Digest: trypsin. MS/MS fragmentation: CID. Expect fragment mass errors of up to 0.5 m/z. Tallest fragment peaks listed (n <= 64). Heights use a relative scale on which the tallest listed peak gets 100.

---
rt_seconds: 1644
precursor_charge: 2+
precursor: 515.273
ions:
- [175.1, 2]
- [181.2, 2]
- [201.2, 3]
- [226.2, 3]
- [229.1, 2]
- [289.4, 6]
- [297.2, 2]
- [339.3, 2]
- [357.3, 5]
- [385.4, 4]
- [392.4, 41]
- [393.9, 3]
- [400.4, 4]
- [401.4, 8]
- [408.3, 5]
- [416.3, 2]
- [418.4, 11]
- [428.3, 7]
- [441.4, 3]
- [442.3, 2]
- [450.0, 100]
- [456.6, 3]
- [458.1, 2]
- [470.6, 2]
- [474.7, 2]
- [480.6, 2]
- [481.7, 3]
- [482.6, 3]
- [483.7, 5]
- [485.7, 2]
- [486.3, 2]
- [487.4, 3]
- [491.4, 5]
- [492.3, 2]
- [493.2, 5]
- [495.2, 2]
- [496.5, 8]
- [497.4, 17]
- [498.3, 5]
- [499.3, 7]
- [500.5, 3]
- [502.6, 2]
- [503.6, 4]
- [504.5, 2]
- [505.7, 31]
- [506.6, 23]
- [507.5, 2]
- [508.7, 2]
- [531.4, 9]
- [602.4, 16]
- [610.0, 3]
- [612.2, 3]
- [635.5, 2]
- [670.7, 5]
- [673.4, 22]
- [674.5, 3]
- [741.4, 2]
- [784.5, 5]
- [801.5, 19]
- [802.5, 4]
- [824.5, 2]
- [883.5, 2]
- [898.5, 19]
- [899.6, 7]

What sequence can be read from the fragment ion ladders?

Precursor neutral mass is 1028.531 Da (m/z 515.273, charge state 2+).

y ions: C-terminus first, starting mass water plus a proton (19.018):
y 289.4: +270.4 = perhaps N + R (order unknown)
y 418.4: +129.0 = E
y 531.4: +113.0 = L/I
y 602.4: +71.0 = A
y 673.4: +71.0 = A
y 801.5: +128.1 = K/Q
y 898.5: +97.0 = P
Delta mass, final y ion to intact peptide (MH+): 131.0 = M

In the b series, reading runs from the N-terminus and begins at a proton (1.007):
b2 229.1: +228.1 = perhaps D + L/I, or E + V, or M + P, or N + N (order unknown)
b3 357.3: +128.2 = K/Q
b4 428.3: +71.0 = A
b5 499.3: +71.0 = A
b7 741.4: +242.1 = perhaps E + L/I, or K/Q + N (order unknown)
b9 883.5: +142.1 = tentatively A + A
From the final b ion to the full peptide (MH+, water subtracted): 128.0 = K/Q

Sequence with mass gaps: MP(K/Q)AALE{142.1}(K/Q). Mass does not tell L from I, so L stands for either.

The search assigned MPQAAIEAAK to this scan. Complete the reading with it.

142.1 = AA (calculated 142.074)
Total: 1028.532 Da calculated, 1028.531 Da from the precursor.

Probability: 0.99
Annotation: 289.4 is y3 +AAK; 418.4 is y4 +E; 531.4 is y5 +I; 602.4 is y6 +A; 673.4 is y7 +A; 801.5 is y8 +Q; 401.4 is y8++; 898.5 is y9 +P; 450.0 is y9++; 229.1 is b2 +MP; 357.3 is b3 +Q; 428.3 is b4 +A; 499.3 is b5 +A; 741.4 is b7 +IE; 883.5 is b9 +AA; 392.4 is y8-H2O++; 674.5 is y7 isotope; 802.5 is y8 isotope; 899.6 is y9 isotope